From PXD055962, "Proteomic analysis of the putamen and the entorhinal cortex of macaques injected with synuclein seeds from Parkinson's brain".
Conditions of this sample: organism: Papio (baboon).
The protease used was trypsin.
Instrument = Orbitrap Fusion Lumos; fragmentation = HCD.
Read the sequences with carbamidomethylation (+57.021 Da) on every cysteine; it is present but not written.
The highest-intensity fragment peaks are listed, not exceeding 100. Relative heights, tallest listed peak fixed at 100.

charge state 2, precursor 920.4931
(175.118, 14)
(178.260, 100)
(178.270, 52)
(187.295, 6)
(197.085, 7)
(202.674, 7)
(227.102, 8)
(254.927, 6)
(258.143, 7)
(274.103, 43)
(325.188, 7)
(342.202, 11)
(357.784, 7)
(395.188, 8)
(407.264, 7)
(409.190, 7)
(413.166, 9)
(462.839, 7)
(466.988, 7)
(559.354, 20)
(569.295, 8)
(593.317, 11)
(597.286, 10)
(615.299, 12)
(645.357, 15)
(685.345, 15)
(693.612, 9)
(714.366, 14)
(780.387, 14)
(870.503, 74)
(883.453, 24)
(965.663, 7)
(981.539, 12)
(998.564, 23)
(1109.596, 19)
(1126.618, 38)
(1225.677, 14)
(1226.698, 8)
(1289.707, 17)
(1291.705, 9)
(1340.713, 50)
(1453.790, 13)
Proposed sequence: TGDLLDVQQPVDLGTLR (confidence 0.99)
Chemical formula: C79H134N22O28
Calculated mass: 1838.9738 Da
Cleavages seen: 9 of 16
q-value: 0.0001
Protein match: 5-oxoprolinase, ATP-hydrolysing (OPLAH, A0A2I3MWN0)
Precursor neutral mass: 1838.972 Da
Order not fixed by the main ion series: T1-D3, P10-D12, L13-L16
Identified fragments:
| m/z | ion |
|---|---|
| 175.12 | y1 |
| 559.35 | y5 |
| 870.50 | y8 |
| 998.56 | y9 |
| 1126.62 | y10 |
| 1225.68 | y11 |
| 1340.71 | y12 |
| 1453.79 | y13 |
| 274.10 | b3 |
| 615.30 | b6 |
| 714.37 | b7 |
| 981.54 | y9-NH3 |
| 1109.60 | y10-NH3 |
| 597.29 | b6-H2O |
| 325.19 | int. QPV |
| 342.20 | int. DLL |